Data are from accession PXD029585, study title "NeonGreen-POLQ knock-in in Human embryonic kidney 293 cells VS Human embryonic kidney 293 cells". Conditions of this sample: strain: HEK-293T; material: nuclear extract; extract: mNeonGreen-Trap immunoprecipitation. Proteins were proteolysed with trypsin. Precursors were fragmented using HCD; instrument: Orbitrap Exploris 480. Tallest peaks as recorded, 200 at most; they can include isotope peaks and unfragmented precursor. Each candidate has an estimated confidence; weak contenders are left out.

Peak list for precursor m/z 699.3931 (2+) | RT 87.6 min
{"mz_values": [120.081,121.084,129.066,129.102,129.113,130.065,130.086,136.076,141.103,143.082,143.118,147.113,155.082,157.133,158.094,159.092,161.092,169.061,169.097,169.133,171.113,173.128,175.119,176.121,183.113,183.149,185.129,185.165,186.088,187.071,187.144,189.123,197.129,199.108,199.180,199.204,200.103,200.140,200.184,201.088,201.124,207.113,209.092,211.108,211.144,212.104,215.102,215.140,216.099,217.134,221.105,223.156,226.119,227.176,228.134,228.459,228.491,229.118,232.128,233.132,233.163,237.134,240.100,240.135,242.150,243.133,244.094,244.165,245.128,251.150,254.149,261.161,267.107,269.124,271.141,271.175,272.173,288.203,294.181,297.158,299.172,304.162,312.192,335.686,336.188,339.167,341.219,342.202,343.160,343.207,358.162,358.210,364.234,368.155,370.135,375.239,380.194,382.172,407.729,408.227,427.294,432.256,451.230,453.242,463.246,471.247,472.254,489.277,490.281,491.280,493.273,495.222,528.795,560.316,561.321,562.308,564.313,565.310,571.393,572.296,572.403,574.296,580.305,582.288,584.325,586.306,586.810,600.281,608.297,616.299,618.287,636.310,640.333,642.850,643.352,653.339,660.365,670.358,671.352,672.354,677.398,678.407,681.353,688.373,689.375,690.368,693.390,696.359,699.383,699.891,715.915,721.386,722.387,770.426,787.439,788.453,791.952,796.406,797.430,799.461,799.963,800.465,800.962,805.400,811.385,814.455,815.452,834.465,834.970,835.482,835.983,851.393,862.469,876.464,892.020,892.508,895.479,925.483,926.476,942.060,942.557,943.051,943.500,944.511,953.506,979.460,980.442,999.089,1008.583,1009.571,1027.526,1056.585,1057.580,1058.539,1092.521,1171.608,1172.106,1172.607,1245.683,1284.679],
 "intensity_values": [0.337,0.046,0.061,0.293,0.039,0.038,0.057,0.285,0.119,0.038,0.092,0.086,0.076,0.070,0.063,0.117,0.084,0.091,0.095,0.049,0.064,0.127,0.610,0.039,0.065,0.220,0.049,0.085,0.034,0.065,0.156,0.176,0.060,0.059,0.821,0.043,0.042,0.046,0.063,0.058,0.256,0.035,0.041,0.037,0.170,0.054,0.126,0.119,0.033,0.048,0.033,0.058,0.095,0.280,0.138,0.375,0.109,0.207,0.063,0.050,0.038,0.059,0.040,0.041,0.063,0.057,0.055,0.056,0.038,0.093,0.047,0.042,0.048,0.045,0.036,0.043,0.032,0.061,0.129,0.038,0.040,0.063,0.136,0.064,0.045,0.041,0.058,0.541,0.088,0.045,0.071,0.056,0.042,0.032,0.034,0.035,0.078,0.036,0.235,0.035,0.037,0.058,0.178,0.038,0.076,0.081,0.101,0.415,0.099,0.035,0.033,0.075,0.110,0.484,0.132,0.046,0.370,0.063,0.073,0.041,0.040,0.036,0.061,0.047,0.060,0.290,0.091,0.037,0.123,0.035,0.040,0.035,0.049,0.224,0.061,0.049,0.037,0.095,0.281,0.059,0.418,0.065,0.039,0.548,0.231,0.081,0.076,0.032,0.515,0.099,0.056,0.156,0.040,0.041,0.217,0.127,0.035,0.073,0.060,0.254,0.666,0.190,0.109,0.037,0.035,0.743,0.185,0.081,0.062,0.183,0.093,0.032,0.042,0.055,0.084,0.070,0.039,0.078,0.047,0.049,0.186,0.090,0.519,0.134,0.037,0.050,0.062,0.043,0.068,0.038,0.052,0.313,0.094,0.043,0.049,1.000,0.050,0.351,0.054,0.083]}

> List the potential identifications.
LIDLEHLLFER
Match probability: 0.99
Runners-up: none

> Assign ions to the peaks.
175.12 y1, 304.16 y2, 451.23 y3, 564.31 y4, 677.40 y5, 814.46 y6, 407.73 y6 2+, 943.50 y7, 472.25 y7 2+, 1056.59 y8, 528.80 y8 2+, 1171.61 y9, 586.31 y9 2+, 1284.68 y10, 642.85 y10 2+, 227.18 b2, 342.20 b3, 584.33 b5, 721.39 b6, 834.47 b7, 158.09 y1-NH3, 660.37 y5-NH3, 797.43 y6-NH3, 925.48 y7-H2O, 463.25 y7-H2O 2+, 199.18 a2, 693.39 a6, 201.12 internal ID-CO, 215.14 internal LE-CO, 223.16 internal HL-CO, 229.12 internal ID, 233.16 internal LF-CO, 243.13 internal LE, 251.15 internal HL, 261.16 internal LF, 267.11 internal EH, 358.16 internal DLE, 364.23 internal HLL, 380.19 internal LEH, 471.25 internal IDLE, 493.27 internal LEHL, 495.22 internal DLEH, 120.08 Imm-F, 129.11 Imm-R, 121.08 Imm-F iso1, 176.12 y1 iso1, 343.21 b3 iso1, 408.23 y6 2+ iso1, 586.81 y9 2+ iso1, 643.35 y10 2+ iso1, 678.41 y5 iso1, 722.39 b6 iso1, 815.45 y6 iso1, 944.51 y7 iso1, 1057.58 y8 iso1, 1172.61 y9 iso1